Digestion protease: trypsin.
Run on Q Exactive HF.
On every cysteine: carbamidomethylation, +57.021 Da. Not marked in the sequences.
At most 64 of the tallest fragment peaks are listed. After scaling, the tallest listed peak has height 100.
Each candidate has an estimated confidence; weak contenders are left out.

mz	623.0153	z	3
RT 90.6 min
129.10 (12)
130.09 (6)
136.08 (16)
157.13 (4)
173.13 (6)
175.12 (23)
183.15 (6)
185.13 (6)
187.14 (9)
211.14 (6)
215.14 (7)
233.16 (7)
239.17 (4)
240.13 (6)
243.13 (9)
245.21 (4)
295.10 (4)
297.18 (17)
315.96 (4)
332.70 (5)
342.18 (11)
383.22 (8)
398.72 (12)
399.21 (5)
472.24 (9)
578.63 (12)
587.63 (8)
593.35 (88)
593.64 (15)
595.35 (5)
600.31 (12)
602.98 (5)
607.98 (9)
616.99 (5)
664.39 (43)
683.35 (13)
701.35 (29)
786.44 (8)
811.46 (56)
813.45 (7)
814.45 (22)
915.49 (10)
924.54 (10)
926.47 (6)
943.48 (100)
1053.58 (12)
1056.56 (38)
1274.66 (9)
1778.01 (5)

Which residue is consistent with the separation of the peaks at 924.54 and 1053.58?
Between the peaks lies a gap of 129.04, matching glutamate (E), for which the residue mass is 129.04.

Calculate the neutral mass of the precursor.
The value is 1866.024 Da, the product of (m/z − 1.00728) and 3.

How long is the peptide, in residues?
Number of residues: 16.

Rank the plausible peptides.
{"RISNETLEIFAPLAHR": "90%"}

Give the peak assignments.
| m/z | ion |
|---|---|
| 157.13 | int. LA-CO |
| 175.12 | y1+ |
| 183.15 | int. PL-CO |
| 185.13 | int. LA |
| 187.14 | int. TL-CO |
| 211.14 | int. PL |
| 215.14 | int. TL |
| 243.13 | int. LE |
| 297.18 | y5++ |
| 332.70 | y6++ |
| 342.18 | b6-H2O++ |
| 383.22 | y3+ |
| 398.72 | b7-H2O++ |
| 399.21 | b7-NH3++ |
| 472.24 | b8++ |
| 593.35 | y5+ |
| 600.31 | b5+ |
| 664.39 | y6+ |
| 683.35 | b6-H2O+ |
| 701.35 | b6+ |
| 786.44 | a7+ |
| 811.46 | y7+ |
| 814.45 | b7+ |
| 915.49 | a8+ |
| 924.54 | y8+ |
| 926.47 | b8-NH3+ |
| 943.48 | b8+ |
| 1053.58 | y9+ |
| 1056.56 | b9+ |
| 1274.66 | b11+ |